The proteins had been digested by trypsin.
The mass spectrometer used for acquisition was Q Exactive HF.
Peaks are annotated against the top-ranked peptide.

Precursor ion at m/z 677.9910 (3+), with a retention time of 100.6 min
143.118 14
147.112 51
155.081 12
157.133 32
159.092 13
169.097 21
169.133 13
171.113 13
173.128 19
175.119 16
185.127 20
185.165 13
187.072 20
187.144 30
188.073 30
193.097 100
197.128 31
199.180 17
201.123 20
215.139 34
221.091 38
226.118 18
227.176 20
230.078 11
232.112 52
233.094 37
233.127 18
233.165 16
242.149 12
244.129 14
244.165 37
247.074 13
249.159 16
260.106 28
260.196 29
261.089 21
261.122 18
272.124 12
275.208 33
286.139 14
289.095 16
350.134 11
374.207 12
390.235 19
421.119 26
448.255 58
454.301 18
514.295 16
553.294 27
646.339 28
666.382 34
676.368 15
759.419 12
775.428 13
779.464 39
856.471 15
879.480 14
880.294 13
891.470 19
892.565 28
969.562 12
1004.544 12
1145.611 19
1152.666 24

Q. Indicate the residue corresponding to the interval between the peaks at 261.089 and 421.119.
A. The residue mass of cysteine (C) with carbamidomethylation is 160.031, which matches the gap of 160.030.

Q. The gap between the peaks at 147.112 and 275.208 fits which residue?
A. Gap: 128.096 | Match: lysine (K) | Residue mass: 128.095

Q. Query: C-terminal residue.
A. It is lysine (K).

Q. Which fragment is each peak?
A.
147.112	y1
275.208	y2
390.235	y3
553.294	y4
666.382	y5
779.464	y6
1152.666	y9
261.089	b2
421.119	b3
880.294	b7
233.094	a2
374.207	int(PYI)

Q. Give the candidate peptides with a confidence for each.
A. MEC[+57.0215]VMDNPYILLYDKK (confidence 0.99)

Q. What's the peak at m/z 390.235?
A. You are looking at y3 at m/z 390.235, which corresponds to the last 3 residues (DKK), charge 1+.